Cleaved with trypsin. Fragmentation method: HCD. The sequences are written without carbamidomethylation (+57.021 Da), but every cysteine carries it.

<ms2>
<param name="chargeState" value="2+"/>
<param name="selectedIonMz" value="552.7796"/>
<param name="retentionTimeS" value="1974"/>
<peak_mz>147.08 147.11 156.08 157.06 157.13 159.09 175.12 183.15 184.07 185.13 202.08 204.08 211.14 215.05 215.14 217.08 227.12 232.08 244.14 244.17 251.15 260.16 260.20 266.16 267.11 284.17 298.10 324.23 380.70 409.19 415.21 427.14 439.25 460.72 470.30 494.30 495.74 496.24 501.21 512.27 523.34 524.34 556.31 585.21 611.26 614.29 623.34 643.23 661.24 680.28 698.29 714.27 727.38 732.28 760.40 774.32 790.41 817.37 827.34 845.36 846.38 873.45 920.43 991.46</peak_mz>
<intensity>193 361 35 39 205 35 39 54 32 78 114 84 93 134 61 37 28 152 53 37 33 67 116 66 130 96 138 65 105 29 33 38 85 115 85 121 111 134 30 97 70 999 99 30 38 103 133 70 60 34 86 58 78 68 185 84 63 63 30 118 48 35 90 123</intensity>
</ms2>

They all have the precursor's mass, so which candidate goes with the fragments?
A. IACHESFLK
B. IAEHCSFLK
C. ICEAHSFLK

Selected: A, IACHESFLK. Count the b and y ions that match: 14 for A, 11 for B and 8 for C.

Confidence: very high, 99%
Peaks accounted for: {"y1": 147.11, "y2": 260.20, "y4": 494.30, "y5": 623.34, "y6": 760.40, "y6 2+": 380.70, "y7": 920.43, "y7 2+": 460.72, "y8": 991.46, "y8 2+": 496.24, "b2": 185.13, "b5": 611.26, "b6": 698.29, "b7": 845.36, "b6-H2O": 680.28, "b7-H2O": 827.34, "a2": 157.13, "int. CHE": 427.14}